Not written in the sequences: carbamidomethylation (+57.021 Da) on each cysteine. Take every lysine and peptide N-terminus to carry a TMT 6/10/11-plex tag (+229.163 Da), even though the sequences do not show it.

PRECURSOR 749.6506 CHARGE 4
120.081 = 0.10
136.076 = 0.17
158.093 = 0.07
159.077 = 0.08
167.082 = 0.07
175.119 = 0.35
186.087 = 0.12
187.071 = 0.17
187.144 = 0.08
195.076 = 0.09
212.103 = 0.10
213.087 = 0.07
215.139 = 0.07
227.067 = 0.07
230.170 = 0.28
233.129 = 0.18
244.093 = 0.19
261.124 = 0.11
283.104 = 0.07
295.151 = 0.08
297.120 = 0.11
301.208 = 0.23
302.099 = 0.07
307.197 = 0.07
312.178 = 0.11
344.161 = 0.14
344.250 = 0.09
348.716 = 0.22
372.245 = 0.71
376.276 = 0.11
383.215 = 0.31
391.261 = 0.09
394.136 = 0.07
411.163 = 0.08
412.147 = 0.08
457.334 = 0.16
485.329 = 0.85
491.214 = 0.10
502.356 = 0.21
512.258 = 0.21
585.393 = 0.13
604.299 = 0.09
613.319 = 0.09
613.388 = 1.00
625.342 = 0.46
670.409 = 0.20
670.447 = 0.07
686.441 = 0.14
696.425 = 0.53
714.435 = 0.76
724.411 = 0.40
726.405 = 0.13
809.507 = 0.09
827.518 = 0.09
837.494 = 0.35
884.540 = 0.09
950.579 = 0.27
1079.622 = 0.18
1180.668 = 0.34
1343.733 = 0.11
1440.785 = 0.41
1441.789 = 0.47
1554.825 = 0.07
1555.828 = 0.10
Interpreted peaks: {"136.076": "immonium Y", "158.093": "y1-NH3", "159.077": "GE-CO internal", "175.119": "y1", "186.087": "QG internal", "187.071": "GE internal", "187.144": "TI-CO internal", "212.103": "NP internal", "215.139": "TI internal", "230.170": "tag ion", "233.129": "PY-CO internal", "244.093": "DQ internal", "261.124": "PY internal", "295.151": "y2-NH3", "301.208": "b1", "302.099": "GED internal", "312.178": "y2", "344.250": "a2", "372.245": "b2", "383.215": "y3", "457.334": "a3", "485.329": "b3", "491.214": "PYTE internal", "512.258": "y4", "585.393": "a4", "604.299": "PYTEL internal", "613.388": "b4", "625.342": "y5", "686.441": "a5", "696.425": "b5-H2O", "714.435": "b5", "724.411": "y6", "809.507": "b6-H2O", "827.518": "b6", "837.494": "y7", "884.540": "b7", "950.579": "y8", "1079.622": "y9", "1180.668": "y10", "1343.733": "y11", "1440.785": "y12", "1441.789": "y12 iso1", "1554.825": "y13", "1555.828": "y13 iso1"}
Proposed peptides:
- AALQTIGEDQGQNPYTELLVLEAHR (confidence 99%)
Chemical formula: C128[13C]4H212N35[15N]O43
Precursor mass error: +4.0 ppm
Bonds covered: 20 of 24
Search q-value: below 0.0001
Protein match: WD repeat-containing protein 41 (Wdr41, Q3UDP0)
Location: 19-43
Species: Mus musculus

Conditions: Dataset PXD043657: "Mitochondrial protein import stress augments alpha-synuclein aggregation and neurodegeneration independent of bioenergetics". The sample is from Mus musculus. The sample: material: spinal cord, Triton X-100 insoluble fraction; extract: 0.5% Triton X-100 insoluble fraction. Digest: trypsin. Source instrument: Orbitrap Fusion Lumos.